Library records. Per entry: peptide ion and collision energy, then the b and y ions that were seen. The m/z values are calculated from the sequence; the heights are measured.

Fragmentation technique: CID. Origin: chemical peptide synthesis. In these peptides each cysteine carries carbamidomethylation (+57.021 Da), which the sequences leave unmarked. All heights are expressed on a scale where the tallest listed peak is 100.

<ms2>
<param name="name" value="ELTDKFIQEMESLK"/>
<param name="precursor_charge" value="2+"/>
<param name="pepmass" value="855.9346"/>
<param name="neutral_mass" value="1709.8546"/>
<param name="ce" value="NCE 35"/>
<mz>347.229 459.209 476.271 587.304 607.312 626.834 684.347 726.340 734.372 736.355 782.882 791.413 847.456 864.413 975.515 977.497 1104.557 1124.566 1235.598 1252.661 1364.640 1367.688 1468.735 1564.756</mz>
<intensity>3 2 3 3 6 8 4 3 14 8 2 9 100 8 3 19 3 28 2 5 3 2 2 2</intensity>
<label>"y3" "b4" "y4" "b5" "y5" "y10++" "y11++" "b12++" "b6" "y6" "b13++" "y13++" "b7" "y7" "b8" "y8" "b9" "y9" "b10" "y10" "b11" "y11" "y12" "b13"</label>
</ms2>

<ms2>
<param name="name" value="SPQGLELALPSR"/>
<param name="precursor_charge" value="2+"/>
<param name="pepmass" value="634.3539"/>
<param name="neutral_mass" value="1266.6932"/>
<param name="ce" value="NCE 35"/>
<mz>262.151 313.151 359.204 370.172 472.288 483.256 542.311 543.325 590.838 612.299 656.409 725.383 785.452 796.420 898.536 909.504 955.557 1083.616 1093.589</mz>
<intensity>2 2 100 5 79 18 25 46 17 18 33 22 52 50 11 70 35 9 2</intensity>
<label>"y2" "b3" "y3" "b4" "y4" "b5" "y10++" "y5" "y11++" "b6" "y6" "b7" "y7" "b8" "y8" "b9" "y9" "y10" "b11"</label>
</ms2>

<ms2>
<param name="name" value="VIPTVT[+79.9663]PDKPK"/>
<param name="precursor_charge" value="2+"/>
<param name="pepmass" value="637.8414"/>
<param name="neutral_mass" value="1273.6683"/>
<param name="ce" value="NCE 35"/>
<mz>213.160 244.166 372.261 483.239 531.765 564.789 584.340 588.307 691.343 903.422 1031.517 1062.523</mz>
<intensity>1 3 2 16 100 1 6 2 1 1 3 10</intensity>
<label>"b2" "y2" "y3" "y8++" "y9++" "b10++" "y5" "y10++" "b6" "b8" "b9" "y9"</label>
</ms2>

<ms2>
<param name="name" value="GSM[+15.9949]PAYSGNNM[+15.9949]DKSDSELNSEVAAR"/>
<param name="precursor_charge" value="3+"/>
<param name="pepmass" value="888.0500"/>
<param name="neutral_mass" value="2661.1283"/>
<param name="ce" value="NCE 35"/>
<mz>292.096 416.262 545.304 623.249 632.336 703.350 746.379 794.306 834.381 859.463 948.424 958.885 976.934 988.506 1015.907 1020.450 1075.538 1101.982 1123.944 1137.501 1173.479 1186.027 1190.565 1277.597</mz>
<intensity>1 1 1 3 3 2 8 1 3 5 2 3 10 3 2 26 4 17 1 4 2 100 1 1</intensity>
<label>"b3" "y4" "y5" "b6" "y6" "y13++" "y7" "b15++" "y15++" "y8" "y17++" "b18++" "y18++" "y9" "b19++" "y19++" "y10" "y20++" "b21++" "y21++" "b22++" "y22++" "y11" "y12"</label>
</ms2>

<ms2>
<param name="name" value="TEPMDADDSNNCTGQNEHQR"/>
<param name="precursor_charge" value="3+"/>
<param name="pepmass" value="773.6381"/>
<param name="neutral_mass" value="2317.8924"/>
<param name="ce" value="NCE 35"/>
<mz>837.830 873.348 930.862 1044.908</mz>
<intensity>7 7 10 100</intensity>
<label>"y14++" "y15++" "y16++" "y18++"</label>
</ms2>